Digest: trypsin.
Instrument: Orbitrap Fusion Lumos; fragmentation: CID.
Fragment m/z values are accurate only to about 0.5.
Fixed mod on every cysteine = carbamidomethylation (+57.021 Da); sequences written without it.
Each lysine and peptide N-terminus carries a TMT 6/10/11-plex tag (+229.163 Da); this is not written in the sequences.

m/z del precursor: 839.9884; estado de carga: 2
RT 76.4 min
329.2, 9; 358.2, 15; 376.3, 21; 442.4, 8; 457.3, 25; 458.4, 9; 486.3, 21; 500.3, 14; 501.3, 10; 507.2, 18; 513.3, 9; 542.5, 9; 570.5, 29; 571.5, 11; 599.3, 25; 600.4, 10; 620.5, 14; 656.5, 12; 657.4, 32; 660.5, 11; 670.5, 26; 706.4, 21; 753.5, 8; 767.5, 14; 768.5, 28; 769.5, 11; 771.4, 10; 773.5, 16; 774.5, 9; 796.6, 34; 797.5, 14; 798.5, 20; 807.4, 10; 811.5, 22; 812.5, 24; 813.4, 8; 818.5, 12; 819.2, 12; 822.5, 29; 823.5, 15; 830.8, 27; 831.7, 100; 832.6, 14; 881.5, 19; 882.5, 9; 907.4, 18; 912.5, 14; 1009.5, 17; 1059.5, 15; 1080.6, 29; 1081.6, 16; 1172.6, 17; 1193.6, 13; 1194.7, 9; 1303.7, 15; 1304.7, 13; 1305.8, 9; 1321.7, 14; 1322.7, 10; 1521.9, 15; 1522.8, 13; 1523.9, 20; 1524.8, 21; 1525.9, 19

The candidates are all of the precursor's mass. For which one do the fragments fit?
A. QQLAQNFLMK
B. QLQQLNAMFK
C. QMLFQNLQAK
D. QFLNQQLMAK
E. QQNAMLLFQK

(A)

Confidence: secure, 99%
Matched peaks: b1 358.2, y1 376.3, b2 486.3, y2 507.2, b3 599.3, b3 isotope 600.4, y3 620.5, b4 670.5, y4 767.5, b5 798.5, y5 881.5, y5 isotope 882.5, b6 912.5, y6 1009.5, b7 1059.5, y7 1080.6, y7 isotope 1081.6, b8 1172.6, y8 1193.6, y8 isotope 1194.7, b9 1303.7, y9 1321.7, y9 isotope 1322.7